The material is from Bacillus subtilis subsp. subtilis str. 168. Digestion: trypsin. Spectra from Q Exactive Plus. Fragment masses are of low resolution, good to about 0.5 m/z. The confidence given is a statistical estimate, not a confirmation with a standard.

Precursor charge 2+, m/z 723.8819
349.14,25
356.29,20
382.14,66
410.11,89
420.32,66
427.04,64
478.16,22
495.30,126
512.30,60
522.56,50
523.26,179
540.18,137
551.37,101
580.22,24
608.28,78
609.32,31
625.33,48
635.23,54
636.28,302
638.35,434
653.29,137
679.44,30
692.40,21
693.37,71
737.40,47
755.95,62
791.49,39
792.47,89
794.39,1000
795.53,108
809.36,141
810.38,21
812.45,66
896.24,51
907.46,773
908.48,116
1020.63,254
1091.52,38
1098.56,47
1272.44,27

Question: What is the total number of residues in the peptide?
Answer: The peptide has 15 residues.

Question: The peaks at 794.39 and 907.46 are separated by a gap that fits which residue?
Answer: With a residue mass of 113.08, leucine or isoleucine (L/I) matches the gap of 113.07.

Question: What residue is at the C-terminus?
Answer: Arginine, written R.

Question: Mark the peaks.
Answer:
| m/z | ion |
|---|---|
| 349.14 | y3 +CAR |
| 420.32 | y4 +A |
| 551.37 | y5 +M |
| 638.35 | y6 +S |
| 737.40 | y7 +V |
| 794.39 | y8 +G |
| 907.46 | y9 +L |
| 1020.63 | y10 +I |
| 1091.52 | y11 +A |
| 356.29 | b4 |
| 427.04 | b5 +A |
| 540.18 | b6 +I |
| 653.29 | b7 +L |
| 809.36 | b9 +GV |
| 1098.56 | b12 +SMA |
| 410.11 | b5-17 |
| 523.26 | b6-17 |
| 636.28 | b7-17 |
| 692.40 | b8-18 |
| 693.37 | b8-17 |
| 791.49 | b9-18 |
| 792.47 | b9-17 |
| 512.30 | a6 |
| 625.33 | a7 |
| 795.53 | y8 isotope |
| 810.38 | b9 isotope |
| 908.48 | y9 isotope |

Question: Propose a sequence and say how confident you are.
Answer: LGANAILGVSMACAR
Confidence: very strong

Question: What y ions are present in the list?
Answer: y3, y4, y5, y6, y7, y8, y9, y10 and y11.

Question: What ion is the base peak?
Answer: m/z 794.39 = y8; the last 8 residues (GVSMACAR), charge 1+.

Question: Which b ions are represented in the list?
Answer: b4, b5, b6, b7, b9 and b12.

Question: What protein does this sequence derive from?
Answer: Enolase (eno, P37869), residues 106 to 120.